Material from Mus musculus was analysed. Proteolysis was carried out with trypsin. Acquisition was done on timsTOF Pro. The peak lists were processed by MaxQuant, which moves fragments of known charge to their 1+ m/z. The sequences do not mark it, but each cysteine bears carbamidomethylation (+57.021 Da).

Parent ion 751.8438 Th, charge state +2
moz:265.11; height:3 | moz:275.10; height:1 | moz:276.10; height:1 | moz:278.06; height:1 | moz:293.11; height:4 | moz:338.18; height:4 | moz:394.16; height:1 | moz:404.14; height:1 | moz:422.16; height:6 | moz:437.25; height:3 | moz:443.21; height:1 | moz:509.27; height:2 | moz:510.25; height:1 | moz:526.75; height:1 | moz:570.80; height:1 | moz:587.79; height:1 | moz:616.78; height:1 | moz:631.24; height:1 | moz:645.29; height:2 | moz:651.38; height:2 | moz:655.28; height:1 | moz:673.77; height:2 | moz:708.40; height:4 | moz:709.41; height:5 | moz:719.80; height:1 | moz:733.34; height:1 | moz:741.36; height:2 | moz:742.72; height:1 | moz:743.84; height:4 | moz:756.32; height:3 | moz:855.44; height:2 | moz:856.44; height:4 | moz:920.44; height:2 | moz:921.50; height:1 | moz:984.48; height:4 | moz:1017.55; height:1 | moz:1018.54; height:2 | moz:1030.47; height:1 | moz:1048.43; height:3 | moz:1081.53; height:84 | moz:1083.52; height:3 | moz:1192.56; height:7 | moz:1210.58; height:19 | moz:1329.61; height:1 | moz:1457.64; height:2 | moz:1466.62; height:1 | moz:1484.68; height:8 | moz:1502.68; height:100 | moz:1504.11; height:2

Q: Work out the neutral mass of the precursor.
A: It is 1501.673 Da, since (m/z − 1.00728) × 2 gives that value.

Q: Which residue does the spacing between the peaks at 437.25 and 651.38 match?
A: Gap 214.13: lysine (K) with hydroxyisobutyrylation, residue mass 214.13.

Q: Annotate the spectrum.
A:
ion	m/z
a2	265.11
b2-H2O	275.10
b2	293.11
y2	338.18
a3	394.16
b3-H2O	404.14
b3	422.16
y3	437.25
y4	651.38
y5	708.40
y6	855.44
y7	984.48
b8-H2O	1048.43
y8	1081.53
y9-H2O	1192.56
y9	1210.58
precursor	1502.68

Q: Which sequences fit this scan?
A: EYEPEM[+15.9949]GK[+86.0368]VYR
Confidence: 0.90
Not ruled out: none close

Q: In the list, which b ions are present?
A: b2 and b3.

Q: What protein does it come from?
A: Sarcoplasmic/endoplasmic reticulum calcium ATPase 1 (Atp2a1, Q8R429), residues 121 to 131 (shared; other genes: 1).